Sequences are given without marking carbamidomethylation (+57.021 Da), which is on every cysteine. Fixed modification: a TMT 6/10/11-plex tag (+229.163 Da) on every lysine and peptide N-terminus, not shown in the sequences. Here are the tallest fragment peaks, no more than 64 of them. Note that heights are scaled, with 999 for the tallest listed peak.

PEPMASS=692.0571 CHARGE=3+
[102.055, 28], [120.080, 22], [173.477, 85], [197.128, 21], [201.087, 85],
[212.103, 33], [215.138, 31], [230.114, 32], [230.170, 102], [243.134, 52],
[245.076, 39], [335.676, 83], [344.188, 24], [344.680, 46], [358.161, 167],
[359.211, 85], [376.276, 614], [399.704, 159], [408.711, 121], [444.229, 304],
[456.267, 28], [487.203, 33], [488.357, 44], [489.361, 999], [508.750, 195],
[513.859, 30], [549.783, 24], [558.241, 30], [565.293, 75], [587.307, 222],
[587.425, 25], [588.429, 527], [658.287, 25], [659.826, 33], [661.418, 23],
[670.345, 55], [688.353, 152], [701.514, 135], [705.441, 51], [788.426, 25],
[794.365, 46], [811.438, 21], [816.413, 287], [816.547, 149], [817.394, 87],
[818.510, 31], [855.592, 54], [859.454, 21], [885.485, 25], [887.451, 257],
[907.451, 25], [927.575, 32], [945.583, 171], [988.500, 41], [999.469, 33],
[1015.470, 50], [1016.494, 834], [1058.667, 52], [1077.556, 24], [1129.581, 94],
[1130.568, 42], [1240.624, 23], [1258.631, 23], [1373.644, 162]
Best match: EPMTQAEIEDLVLK
How sure: firm, 99%
Next best: none in contention
Modified residues: only the fixed ones
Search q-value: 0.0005
Protein match: Uridine 5'-monophosphate synthase (CHLRE_01g048950v5, A0A2K3E7W9)
Observed mass: 2073.149 Da
Order taken from the database: none
Peak labels:
102.055,immonium E
201.087,int(AE)
212.103,int(TQ-H2O)
215.138,int(EI-CO)
230.114,int(TQ)
230.170,whole tag
243.134,int(EI)
245.076,int(ED)
358.161,int(IED)
359.211,b1
376.276,y1
456.267,b2
487.203,int(EIED)
489.361,y2
587.307,b3
588.429,y3
658.287,int(PMTQAE)
670.345,b4-H2O
688.353,b4
701.514,y4
816.413,b5
816.547,y5
859.454,a6
887.451,b6
927.575,y6-H2O
945.583,y6
988.500,a7
999.469,b7-NH3
1016.494,b7
1058.667,y7
1129.581,b8
1258.631,b9
1373.644,b10

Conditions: Material from Chlamydomonas reinhardtii was analysed. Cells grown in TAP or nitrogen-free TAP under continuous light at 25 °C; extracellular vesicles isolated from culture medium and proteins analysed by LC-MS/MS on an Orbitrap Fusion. Experimental condition: material: extracellular vesicles from culture medium. Digestion: trypsin. Fragment spectra were generated by HCD and measured on Orbitrap Fusion.